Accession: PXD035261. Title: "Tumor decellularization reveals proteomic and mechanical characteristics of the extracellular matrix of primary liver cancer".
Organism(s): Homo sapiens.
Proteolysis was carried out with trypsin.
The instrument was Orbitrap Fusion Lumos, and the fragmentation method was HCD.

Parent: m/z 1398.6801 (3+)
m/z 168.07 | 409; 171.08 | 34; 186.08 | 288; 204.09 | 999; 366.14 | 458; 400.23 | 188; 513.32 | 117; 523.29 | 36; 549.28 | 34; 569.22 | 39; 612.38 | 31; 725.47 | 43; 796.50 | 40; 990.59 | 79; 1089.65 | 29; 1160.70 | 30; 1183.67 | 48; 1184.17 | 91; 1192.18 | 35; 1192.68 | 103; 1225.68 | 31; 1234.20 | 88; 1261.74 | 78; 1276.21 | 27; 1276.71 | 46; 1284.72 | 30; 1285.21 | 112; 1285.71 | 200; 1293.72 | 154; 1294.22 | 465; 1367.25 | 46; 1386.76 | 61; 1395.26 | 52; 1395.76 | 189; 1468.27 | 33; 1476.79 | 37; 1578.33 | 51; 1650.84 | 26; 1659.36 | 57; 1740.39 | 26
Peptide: QLINALQIN[Glycan:HexNAc5Hex4Fuc1]NTAVGHALVLPAGR at M+1 (fairly confident)
Theoretical neutral mass: 4192.0156 Da | Organism: Homo sapiens | Measured neutral mass: 4193.018 Da (M+1 peak) | Order taken from the database: Q1-N10, G14-H15, P20-R23
Assigned peaks: 204.09 [HexNAc oxonium], 1294.22 [Y1++ 13C], 366.14 [HexHexNAc oxonium], 168.07 [HexNAc-2H2O oxonium], 186.08 [HexNAc-H2O oxonium], 1395.76 [Y2++ 13C], 400.23 [y4], 1293.72 [Y1++], 513.32 [y5], 1192.68 [Y0++ 13C], 990.59 [y10], 1261.74 [y13], 1395.26 [Y2++], 1276.71 [b12-H2O], 725.47 [y7], 796.50 [y8], 523.29 [b5-NH3], 1192.18 [Y0++], 612.38 [y6], 1160.70 [y12], 1089.65 [y11]